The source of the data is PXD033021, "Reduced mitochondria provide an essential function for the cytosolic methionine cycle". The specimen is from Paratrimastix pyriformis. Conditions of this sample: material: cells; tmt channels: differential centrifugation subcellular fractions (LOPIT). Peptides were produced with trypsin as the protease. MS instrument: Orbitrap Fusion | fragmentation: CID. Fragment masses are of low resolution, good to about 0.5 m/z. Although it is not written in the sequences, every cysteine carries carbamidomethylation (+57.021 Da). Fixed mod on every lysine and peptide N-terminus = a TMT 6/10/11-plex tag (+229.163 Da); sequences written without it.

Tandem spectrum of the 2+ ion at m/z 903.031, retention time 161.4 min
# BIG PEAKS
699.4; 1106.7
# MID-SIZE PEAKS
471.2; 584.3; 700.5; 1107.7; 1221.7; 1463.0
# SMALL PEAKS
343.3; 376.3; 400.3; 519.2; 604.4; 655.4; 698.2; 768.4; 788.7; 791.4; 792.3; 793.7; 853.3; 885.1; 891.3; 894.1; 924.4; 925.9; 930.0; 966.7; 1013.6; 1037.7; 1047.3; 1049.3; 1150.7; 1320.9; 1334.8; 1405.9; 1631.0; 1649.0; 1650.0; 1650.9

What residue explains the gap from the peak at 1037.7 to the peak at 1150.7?
It works out to 113.0, which fits leucine or isoleucine (L/I) (residue mass 113.1).

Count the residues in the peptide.
Peptide length = 14 residues.

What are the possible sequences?
LGALDPQIIGLYFR - confident

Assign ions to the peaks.
b1 = 343.3, b2 = 400.3, b3 = 471.2, y5 = 655.4, b5 = 699.4, b5 iso1 = 700.5, parent-H2O^2+ = 894.1, b8 = 1037.7, y9 = 1106.7, y9 iso1 = 1107.7, b9 = 1150.7, y10 = 1221.7, b11 = 1320.9, y11 = 1334.8, y12 = 1405.9, y13 = 1463.0, b13 = 1631.0

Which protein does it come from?
Nuak2 protein (PAPYR_6908, A0ABQ8UFK6), residues 100 to 113.

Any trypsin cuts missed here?
Missed sites: 0.

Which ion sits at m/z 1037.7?
The annotation at m/z 1037.7 is b8, which stands for the first 8 residues (LGALDPQI), charge 1+.

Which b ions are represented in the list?
b1, b2, b3, b5, b8, b9, b11 and b13.